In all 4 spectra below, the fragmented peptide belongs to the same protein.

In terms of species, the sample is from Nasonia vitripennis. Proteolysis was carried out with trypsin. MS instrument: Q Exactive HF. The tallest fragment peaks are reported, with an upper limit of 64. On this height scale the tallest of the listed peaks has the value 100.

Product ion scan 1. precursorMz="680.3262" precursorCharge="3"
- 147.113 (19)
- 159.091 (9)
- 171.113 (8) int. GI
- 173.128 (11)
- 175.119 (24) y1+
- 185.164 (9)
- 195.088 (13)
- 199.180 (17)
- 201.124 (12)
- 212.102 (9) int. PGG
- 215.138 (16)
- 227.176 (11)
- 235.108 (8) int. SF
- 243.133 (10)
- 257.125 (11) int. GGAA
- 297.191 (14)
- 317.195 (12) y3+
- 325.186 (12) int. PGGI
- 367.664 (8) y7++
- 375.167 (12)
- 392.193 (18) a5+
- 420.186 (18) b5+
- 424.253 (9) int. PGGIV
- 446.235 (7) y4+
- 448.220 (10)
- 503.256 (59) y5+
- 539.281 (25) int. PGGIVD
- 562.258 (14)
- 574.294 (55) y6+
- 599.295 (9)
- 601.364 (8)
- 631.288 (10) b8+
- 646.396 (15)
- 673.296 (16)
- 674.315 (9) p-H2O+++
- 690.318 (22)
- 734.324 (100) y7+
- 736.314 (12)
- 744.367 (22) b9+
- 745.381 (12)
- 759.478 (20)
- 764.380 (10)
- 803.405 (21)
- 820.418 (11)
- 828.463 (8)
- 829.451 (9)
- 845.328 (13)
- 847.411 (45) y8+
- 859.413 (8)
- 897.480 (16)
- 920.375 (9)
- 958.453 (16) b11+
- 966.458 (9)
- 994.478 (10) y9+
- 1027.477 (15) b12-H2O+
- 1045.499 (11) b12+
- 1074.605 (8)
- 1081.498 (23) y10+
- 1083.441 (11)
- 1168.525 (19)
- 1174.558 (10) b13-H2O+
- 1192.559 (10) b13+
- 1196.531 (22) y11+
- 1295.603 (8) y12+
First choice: YGGAAPGGIVDSFLC[Carbamidomethyl]AGEAAR
Confidence: almost certain

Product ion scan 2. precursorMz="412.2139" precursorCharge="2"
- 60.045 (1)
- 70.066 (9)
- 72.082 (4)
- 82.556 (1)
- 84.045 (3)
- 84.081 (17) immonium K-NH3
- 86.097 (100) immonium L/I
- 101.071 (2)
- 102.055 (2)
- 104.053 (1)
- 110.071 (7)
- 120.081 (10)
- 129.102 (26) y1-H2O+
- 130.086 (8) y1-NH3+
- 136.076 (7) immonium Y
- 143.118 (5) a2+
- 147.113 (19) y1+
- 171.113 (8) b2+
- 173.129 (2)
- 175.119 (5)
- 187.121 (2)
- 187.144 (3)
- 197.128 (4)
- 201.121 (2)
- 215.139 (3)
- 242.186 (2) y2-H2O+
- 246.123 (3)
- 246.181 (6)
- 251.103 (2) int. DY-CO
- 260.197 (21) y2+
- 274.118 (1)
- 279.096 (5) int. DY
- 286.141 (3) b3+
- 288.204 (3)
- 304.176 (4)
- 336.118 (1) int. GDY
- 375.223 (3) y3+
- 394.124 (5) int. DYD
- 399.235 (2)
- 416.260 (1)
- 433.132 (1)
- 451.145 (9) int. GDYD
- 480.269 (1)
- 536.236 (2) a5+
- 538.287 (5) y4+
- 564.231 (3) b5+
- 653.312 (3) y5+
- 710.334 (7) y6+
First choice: LGDYDIK
Confidence: almost certain

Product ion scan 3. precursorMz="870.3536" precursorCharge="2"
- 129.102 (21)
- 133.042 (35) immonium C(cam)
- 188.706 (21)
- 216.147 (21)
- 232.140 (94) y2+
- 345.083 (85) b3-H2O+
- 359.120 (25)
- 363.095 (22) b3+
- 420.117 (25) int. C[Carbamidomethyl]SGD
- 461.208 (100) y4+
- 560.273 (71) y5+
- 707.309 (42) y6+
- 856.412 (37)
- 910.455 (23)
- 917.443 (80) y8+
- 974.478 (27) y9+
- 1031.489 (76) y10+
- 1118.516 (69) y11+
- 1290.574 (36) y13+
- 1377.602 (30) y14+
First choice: DSC[Carbamidomethyl]SGDSGGPLM[Oxidation]VNDGR
Confidence: almost certain

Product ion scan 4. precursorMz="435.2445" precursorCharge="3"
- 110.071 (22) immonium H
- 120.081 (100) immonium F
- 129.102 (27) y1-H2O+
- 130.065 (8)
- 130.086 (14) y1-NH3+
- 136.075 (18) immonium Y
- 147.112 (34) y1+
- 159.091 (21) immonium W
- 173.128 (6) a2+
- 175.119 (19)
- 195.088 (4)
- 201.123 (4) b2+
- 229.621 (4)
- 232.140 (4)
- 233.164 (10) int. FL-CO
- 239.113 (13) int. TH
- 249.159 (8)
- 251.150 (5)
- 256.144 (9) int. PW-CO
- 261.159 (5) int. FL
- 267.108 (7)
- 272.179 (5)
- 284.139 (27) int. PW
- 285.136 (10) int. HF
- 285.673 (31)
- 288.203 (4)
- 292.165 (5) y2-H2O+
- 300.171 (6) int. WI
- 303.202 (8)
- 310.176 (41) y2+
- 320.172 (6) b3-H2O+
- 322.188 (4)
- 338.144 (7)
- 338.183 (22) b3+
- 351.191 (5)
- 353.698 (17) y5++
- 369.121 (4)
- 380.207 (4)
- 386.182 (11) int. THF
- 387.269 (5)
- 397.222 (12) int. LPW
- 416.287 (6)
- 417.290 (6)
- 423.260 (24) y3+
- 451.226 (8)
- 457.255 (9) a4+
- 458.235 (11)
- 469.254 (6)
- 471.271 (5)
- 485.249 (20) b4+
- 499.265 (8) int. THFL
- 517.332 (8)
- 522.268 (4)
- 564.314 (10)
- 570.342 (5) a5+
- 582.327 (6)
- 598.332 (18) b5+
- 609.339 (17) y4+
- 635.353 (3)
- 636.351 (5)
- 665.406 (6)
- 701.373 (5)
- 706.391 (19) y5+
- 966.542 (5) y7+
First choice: VTHFLPWIYK
Confidence: almost certain

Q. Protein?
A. Phenoloxidase-activating factor 2 (100117080, A0A7M6UVZ4).

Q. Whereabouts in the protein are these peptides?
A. LGDYDIK (311-317), YGGAAPGGIVDSFLCAGEAAR (414-434), DSCSGDSGGPLMVNDGR (435-451), VTHFLPWIYK (476-485).

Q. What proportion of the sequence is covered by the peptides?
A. The protein has 488 residues and they cover 55 of them (11%).